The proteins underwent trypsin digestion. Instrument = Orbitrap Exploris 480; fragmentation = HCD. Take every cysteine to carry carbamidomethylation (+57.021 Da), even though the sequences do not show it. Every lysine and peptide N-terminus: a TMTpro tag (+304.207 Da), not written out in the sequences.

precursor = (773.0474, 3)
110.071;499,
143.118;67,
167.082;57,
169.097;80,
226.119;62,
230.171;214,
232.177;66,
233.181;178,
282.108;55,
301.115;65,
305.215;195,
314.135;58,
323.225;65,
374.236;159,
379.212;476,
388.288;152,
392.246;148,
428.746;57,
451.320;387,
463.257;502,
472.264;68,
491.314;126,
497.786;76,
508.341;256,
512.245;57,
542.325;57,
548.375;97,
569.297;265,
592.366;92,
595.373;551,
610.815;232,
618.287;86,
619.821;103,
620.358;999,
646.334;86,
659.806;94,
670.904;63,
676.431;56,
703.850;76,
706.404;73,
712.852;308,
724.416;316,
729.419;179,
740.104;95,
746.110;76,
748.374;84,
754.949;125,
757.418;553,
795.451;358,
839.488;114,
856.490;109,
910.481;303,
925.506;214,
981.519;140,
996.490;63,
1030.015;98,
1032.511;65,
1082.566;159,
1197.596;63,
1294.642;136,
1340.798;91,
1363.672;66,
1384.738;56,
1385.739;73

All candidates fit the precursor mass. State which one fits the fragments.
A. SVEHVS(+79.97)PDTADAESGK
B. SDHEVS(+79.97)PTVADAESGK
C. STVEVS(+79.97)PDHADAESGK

Answer: A (SVEHVS(+79.97)PDTADAESGK).

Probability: 99%
Labelled peaks:
m/z 620.358: b3
m/z 757.418: b4
m/z 595.373: y3
m/z 463.257: b6-H3PO4 2+
m/z 110.071: immonium H
m/z 379.212: b4 2+
m/z 451.320: y1
m/z 795.451: y5
m/z 724.416: y4
m/z 712.852: b11-H3PO4 2+
m/z 910.481: y6
m/z 569.297: b8-H3PO4 2+
m/z 508.341: y2
m/z 925.506: b6-H3PO4
m/z 305.215: whole tag
m/z 729.419: a4
m/z 1082.566: y8
m/z 392.246: b1
m/z 981.519: y7
m/z 1294.642: y10
m/z 491.314: b2
m/z 856.490: b5
m/z 619.821: b9-H3PO4 2+
m/z 659.806: b9-H2O 2+
m/z 592.366: a3
m/z 618.287: b8 2+
m/z 748.374: b12-H3PO4 2+
m/z 706.404: y4-H2O
m/z 1363.672: y11-H3PO4
m/z 1197.596: y9
m/z 314.135: int(PDT)
m/z 512.245: b6 2+
m/z 428.746: b5 2+